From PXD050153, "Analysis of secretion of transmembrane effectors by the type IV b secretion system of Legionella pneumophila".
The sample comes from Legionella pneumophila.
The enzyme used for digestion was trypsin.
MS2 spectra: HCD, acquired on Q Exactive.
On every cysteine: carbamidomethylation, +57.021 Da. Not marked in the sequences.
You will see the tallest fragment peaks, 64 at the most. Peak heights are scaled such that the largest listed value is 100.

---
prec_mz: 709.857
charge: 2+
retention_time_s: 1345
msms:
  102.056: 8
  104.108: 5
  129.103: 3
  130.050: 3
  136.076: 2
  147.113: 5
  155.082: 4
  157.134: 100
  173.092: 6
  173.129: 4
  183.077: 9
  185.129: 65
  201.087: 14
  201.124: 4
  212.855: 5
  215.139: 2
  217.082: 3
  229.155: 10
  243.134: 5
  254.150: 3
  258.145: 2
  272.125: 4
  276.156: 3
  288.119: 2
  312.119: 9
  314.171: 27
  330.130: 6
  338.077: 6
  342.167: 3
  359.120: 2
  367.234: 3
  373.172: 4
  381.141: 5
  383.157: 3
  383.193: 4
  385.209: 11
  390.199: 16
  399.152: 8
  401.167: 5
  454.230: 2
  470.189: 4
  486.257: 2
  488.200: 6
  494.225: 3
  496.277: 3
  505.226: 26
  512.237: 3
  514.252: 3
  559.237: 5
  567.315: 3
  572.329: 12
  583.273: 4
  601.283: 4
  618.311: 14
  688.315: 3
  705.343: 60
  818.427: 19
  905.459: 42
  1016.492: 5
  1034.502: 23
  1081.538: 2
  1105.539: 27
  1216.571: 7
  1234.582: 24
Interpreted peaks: 147.113 is y1, 276.156 is y2, 390.199 is y3, 505.226 is y4, 618.311 is y5, 705.343 is y6, 818.427 is y7, 905.459 is y8, 1034.502 is y9, 1105.539 is y10, 1234.582 is y11, 185.129 is b2, 314.171 is b3, 385.209 is b4, 514.252 is b5, 601.283 is b6, 129.103 is y1-H2O, 258.145 is y2-H2O, 373.172 is y3-NH3, 488.200 is y4-NH3, 688.315 is y6-NH3, 1016.492 is y9-H2O, 1216.571 is y11-H2O, 583.273 is b6-H2O, 157.134 is a2, 486.257 is a5, 173.092 is int. EA-CO, 173.129 is int. SI-CO, 183.077 is int. EA-H2O, 201.087 is int. EA, 201.124 is int. SI, 215.139 is int. IE-CO, 217.082 is int. ES, 243.134 is int. IE, 288.119 is int. AES, 312.119 is int. EAE-H2O, 330.130 is int. EAE, 359.120 is int. DNE, 102.056 is immonium E
Matches:
1) AIEAESISIDNEK [almost certain]
PTMs: none
Explained intensity: 85%
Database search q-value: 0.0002
Protein's organism: Legionella pneumophila
Termini: one end was not made by the enzyme
Order not shown by the fragments: A1-I2